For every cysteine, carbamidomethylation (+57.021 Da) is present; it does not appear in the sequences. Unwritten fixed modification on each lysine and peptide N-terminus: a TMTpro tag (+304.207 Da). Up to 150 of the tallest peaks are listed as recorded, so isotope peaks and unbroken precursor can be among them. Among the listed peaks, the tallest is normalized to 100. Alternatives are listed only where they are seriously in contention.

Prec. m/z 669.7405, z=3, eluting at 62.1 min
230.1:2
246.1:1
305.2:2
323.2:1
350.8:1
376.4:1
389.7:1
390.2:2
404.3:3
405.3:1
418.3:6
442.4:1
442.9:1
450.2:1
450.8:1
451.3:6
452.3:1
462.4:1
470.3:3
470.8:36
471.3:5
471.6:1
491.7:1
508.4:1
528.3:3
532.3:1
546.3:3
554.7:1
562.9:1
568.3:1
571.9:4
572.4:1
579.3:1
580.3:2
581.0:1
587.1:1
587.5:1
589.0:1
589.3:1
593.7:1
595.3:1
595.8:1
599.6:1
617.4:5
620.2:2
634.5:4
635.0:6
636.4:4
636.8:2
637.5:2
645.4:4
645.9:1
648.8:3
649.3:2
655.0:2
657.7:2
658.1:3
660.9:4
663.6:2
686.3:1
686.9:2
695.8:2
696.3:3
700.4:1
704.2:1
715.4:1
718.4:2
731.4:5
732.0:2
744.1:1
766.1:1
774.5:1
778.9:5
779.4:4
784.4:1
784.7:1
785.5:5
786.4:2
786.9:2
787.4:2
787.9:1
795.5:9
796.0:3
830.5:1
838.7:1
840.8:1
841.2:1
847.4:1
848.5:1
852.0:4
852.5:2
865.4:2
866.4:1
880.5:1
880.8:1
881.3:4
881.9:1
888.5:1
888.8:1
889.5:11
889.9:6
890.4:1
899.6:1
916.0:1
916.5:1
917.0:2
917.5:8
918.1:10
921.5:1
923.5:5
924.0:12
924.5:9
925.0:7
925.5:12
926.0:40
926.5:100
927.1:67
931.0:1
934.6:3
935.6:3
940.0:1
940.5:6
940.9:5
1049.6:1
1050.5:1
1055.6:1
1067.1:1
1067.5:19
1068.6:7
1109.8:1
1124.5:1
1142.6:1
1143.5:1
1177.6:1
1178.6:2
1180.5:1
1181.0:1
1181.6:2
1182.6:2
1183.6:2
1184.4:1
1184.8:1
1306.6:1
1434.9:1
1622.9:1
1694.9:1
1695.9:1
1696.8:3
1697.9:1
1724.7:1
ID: LQATFSN(+0.98)GKK
Probability: 99%
Lower-ranked matches: none
Monoisotopic mass: 2006.1982 Da; Explained intensity: 22%; Backbone bonds with an ion: 7 of 9; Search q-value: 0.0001; Observed mass: 2006.200 Da
Marked peaks: y1 (451.3) | y3++ (470.8) | y5++ (571.9) | y6++ (645.4) | y7++ (695.8) | y8++ (731.4) | y9++ (795.5) | b1 (418.3) | b2 (546.3) | b3 (617.4) | b4 (718.4) | b7 (1067.5) | b9++ (778.9) | y6-H2O++ (636.4) | b6-H2O (934.6) | a6 (924.5) | y1 M+1 (452.3) | b7 M+1 (1068.6)

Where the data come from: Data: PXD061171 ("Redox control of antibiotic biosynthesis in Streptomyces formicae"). Sample species: Streptomyces formicae. Sample details: material: whole-cell biomass; medium: SFM agar; time: 5 days growth. Protease used: trypsin. Mass spectrometer Orbitrap Eclipse, fragmentation CID. Low-resolution MS/MS; allow 0.5 m/z on fragment masses.